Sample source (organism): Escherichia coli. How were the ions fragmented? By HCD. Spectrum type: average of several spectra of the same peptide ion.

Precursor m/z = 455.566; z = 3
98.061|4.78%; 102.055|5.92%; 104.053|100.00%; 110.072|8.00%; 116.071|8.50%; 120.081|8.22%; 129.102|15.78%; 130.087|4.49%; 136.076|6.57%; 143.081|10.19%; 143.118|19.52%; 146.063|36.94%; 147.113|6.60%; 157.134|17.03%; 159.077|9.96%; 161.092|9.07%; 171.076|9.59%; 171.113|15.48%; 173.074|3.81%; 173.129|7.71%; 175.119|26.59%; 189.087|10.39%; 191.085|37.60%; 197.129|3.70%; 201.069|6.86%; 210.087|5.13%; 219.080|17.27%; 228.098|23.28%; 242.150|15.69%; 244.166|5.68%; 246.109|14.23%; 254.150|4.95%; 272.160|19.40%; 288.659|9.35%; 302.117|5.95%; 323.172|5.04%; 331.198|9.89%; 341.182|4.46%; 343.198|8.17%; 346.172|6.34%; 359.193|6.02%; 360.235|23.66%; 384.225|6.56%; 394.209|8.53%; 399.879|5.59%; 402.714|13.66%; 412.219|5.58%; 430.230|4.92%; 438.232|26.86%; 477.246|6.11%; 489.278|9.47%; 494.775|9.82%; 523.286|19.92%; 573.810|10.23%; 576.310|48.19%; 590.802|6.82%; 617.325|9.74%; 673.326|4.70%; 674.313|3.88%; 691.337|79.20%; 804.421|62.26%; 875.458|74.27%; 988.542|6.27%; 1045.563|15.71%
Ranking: {"MSTGLALDSEGKR": "99%"}
Mods: none; Chemical formula: C55H97N17O21S; Theoretical neutral mass: 1363.6766 Da; Intensity explained: 79%; Order taken from the database: G11-K12
Ion assignments: 175.119 is y1, 360.235 is y3, 489.278 is y4, 576.310 is y5, 288.659 is y5++, 691.337 is y6, 346.172 is y6++, 804.421 is y7, 402.714 is y7++, 875.458 is y8, 438.232 is y8++, 988.542 is y9, 494.775 is y9++, 1045.563 is y10, 523.286 is y10++, 573.810 is y11++, 617.325 is y12++, 219.080 is b2, 673.326 is y6-H2O, 674.313 is y6-NH3, 201.069 is b2-H2O, 302.117 is b3-H2O, 191.085 is a2, 143.118 is int. GL-CO, 159.077 is int. TG, 161.092 is int. ST-CO, 171.076 is int. ST-H2O, 171.113 is int. GL, 189.087 is int. ST, 228.098 is int. STG-H2O, 242.150 is int. GLA, 246.109 is int. STG, 254.150 is int. TGL-H2O, 272.160 is int. TGL, 343.198 is int. TGLA, 359.193 is int. STGL, 102.055 is imm E, 104.053 is imm M